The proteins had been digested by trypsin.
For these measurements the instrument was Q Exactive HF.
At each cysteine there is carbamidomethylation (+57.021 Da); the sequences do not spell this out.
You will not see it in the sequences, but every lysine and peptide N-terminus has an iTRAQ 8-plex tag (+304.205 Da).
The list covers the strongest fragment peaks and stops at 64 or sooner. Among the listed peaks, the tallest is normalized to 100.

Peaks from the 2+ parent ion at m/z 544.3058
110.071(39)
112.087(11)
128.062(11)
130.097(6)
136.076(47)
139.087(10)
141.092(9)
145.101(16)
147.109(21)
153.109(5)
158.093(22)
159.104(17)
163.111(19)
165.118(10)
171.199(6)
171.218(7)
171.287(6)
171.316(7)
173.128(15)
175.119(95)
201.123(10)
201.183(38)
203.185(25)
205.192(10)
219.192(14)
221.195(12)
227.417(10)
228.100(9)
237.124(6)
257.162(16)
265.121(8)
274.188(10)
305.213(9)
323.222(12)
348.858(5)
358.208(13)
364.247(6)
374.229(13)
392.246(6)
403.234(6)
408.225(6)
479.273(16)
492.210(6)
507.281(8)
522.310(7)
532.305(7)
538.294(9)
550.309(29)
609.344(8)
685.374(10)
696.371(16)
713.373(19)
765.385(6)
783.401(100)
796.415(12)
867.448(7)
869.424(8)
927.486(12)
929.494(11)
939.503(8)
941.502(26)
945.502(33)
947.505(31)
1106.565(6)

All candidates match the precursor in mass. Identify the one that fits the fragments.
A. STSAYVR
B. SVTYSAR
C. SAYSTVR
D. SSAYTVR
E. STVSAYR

Pick D, SSAYTVR. Matched b and y ions stand at 4 for A, 3 for B, 5 for C, 9 for D and 3 for E.

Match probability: 0.98
What each peak is:
| m/z | ion |
|---|---|
| 175.119 | y1 |
| 136.076 | immonium Y |
| 550.309 | b3 |
| 158.093 | y1-17 |
| 713.373 | b4 |
| 696.371 | y6 |
| 257.162 | y2-17 |
| 479.273 | b2 |
| 358.208 | y3-17 |
| 796.415 | b5-18 |
| 112.087 | immonium R-17 |
| 274.188 | y2 |
| 538.294 | y4 |
| 305.213 | tag ion |
| 609.344 | y5 |
| 532.305 | b3-18 |
| 522.310 | a3 |
| 392.246 | b1 |
| 364.247 | a1 |